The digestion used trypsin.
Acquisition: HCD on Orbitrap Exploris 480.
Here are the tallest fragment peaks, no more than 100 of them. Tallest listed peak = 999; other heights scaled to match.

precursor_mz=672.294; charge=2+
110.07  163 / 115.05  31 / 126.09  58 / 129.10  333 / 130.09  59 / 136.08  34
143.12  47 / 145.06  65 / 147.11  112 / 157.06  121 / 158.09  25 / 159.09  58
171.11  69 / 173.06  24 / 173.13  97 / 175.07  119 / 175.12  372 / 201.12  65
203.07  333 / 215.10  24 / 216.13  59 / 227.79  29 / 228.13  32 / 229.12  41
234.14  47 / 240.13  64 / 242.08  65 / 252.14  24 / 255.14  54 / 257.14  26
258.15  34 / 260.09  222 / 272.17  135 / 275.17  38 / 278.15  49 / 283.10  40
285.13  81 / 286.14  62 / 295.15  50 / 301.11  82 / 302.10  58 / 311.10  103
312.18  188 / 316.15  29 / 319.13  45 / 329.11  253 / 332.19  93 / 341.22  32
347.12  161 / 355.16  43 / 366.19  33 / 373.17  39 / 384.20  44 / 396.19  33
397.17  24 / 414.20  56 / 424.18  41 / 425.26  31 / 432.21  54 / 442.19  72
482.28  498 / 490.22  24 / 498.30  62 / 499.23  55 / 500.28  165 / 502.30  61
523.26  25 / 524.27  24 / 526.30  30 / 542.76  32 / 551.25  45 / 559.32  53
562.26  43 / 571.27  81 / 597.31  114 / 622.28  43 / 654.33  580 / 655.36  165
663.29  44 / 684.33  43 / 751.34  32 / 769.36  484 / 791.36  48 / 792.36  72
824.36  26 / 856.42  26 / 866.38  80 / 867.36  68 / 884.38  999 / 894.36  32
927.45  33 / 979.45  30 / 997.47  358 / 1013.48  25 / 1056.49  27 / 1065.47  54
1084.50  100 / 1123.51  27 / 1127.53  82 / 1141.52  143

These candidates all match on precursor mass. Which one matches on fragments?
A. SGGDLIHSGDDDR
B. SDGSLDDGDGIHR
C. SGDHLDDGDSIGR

(B)
How many b and y ions does each candidate match? 2 for A, 17 for B and 5 for C.

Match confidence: high, 99%
Annotated peaks: 175.12 [y1], 312.18 [y2], 425.26 [y3], 482.28 [y4], 597.31 [y5], 654.33 [y6], 769.36 [y7], 884.38 [y8], 997.47 [y9], 499.23 [y9(2+)], 1084.50 [y10], 542.76 [y10(2+)], 1141.52 [y11], 571.27 [y11(2+)], 203.07 [b2], 260.09 [b3], 347.12 [b4], 158.09 [y1-NH3], 295.15 [y2-NH3], 751.34 [y7-H2O], 866.38 [y8-H2O], 867.36 [y8-NH3], 979.45 [y9-H2O], 1123.51 [y11-H2O], 562.26 [y11-H2O(2+)], 242.08 [b3-H2O], 329.11 [b4-H2O], 442.19 [b5-H2O], 175.07 [a2], 319.13 [a4], 663.29 [precursor-H2O(2+)], 143.12 [internal GI-CO], 145.06 [internal GS], 171.11 [internal GI], 173.06 [internal DG], 173.13 [internal SL-CO], 201.12 [internal SL], 229.12 [internal LD], 240.13 [internal GSL-H2O], 258.15 [internal GSL], 286.14 [internal DGI], 316.15 [internal SLD], 373.17 [internal DGSL], 110.07 [Imm-H]